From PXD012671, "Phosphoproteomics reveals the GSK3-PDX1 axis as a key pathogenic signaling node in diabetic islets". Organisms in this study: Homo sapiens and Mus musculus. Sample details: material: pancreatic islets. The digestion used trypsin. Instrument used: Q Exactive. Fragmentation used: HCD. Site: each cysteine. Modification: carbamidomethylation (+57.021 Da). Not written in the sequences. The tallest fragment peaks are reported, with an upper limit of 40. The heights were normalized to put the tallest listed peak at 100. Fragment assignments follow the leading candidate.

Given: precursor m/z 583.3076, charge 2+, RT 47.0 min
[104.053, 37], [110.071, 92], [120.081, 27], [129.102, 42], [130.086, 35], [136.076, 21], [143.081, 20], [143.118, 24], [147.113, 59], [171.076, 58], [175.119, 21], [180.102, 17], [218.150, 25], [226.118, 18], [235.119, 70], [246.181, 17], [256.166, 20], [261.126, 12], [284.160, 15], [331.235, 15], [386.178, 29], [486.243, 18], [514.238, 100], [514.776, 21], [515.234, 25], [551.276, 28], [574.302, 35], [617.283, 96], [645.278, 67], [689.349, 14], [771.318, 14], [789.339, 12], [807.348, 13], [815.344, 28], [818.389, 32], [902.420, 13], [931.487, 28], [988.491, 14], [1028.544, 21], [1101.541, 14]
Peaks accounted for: 147.11 = y1 +K, 246.18 = y2 +V, 931.49 = y8, 1028.54 = y9 +P, 514.78 = y9^2, 235.12 = b2 +HP, 807.35 = b7, 129.10 = y1-H2O, 130.09 = y1-NH3, 789.34 = b7-H2O, 902.42 = b8-H2O, 574.30 = parent-H2O^2, 104.05 = Imm-M, 110.07 = Imm-H
Matches:
1. HPSEMPQLVK - firm, 99%
Mods: none | Calculated monoisotopic mass: 1164.5961 Da | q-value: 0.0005 | Neutral mass: 1164.601 Da | Order not fixed by the main ion series: S3-Q7